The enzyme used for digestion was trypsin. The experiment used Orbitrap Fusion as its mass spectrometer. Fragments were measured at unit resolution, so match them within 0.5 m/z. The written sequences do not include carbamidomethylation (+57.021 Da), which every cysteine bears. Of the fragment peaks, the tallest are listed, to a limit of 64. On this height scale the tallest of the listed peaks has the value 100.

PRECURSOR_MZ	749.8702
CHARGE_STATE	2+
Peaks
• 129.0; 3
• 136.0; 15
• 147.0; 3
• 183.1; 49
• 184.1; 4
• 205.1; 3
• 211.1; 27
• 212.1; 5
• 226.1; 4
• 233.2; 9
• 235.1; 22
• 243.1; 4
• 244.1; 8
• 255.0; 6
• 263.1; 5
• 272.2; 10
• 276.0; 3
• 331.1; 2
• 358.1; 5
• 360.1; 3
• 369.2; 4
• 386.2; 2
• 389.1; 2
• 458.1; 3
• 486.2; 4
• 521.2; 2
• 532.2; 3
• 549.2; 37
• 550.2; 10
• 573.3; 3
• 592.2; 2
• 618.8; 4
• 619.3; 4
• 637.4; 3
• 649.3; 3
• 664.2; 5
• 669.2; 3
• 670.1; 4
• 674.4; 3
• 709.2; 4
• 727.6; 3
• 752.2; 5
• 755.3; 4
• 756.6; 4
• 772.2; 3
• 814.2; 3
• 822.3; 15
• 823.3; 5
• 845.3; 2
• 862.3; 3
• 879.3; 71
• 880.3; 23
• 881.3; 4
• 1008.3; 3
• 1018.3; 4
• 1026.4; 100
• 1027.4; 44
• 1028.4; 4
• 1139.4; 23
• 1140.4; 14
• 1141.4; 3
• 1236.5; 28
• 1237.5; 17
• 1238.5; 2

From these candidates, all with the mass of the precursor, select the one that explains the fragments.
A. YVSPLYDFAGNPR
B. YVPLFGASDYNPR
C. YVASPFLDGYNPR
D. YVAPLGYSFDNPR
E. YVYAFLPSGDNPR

(B)
Matched fragment ions of the b and y series: 7 for A, 12 for B, 6 for C, 5 for D and 5 for E.

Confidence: confident, 99%
Peak labels: y9 at 1026.4; y8 at 879.3; y9 isotope at 1027.4; y4 at 549.2; y11 at 1236.5; y10 at 1139.4; y8 isotope at 880.3; a2 at 235.1; y11 isotope at 1237.5; y7 at 822.3; y10 isotope at 1140.4; y4 isotope at 550.2; y2 at 272.2; y2-NH3 at 255.0; y5 at 664.2; y7 isotope at 823.3; b2 at 263.1; y3-NH3 at 369.2; y11++ at 618.8; a6 at 649.3; y4-NH3 at 532.2; b3 at 360.1; y8-NH3 at 862.3; a5 at 592.2; y3 at 386.2